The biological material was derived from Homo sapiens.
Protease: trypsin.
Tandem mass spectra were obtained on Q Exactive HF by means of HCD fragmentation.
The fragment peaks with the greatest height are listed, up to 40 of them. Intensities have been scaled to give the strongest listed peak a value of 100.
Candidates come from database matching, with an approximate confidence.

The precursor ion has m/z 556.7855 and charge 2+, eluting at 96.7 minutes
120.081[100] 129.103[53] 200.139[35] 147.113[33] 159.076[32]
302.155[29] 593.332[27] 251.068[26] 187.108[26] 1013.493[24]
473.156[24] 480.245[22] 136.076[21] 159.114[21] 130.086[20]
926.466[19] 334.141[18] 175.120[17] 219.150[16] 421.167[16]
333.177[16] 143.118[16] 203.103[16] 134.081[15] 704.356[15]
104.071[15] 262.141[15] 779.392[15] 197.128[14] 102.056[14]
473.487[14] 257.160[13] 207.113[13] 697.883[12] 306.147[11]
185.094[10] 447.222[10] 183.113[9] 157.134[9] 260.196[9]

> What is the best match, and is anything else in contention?
VSFE[Carbamidomethyl]LFADK 0.90

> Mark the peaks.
[(147.113, "y1"), (262.141, "y2"), (333.177, "y3"), (480.245, "y4"), (593.332, "y5"), (779.392, "y6"), (926.466, "y7"), (1013.493, "y8"), (187.108, "b2"), (129.103, "y1-H2O"), (130.086, "y1-NH3"), (159.114, "a2"), (306.147, "int FE[Carbamidomethyl]-CO"), (334.141, "int FE[Carbamidomethyl]"), (447.222, "int FE[Carbamidomethyl]L"), (120.081, "Imm-F")]

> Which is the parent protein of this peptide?
Peptidyl-prolyl cis-trans isomerase A (PPIA, P62937), residues 20 to 28.

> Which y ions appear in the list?
y1, y2, y3, y4, y5, y6, y7 and y8.

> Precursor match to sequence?
The calculated m/z equals 556.7848; accordingly, the error equals +1.3 ppm.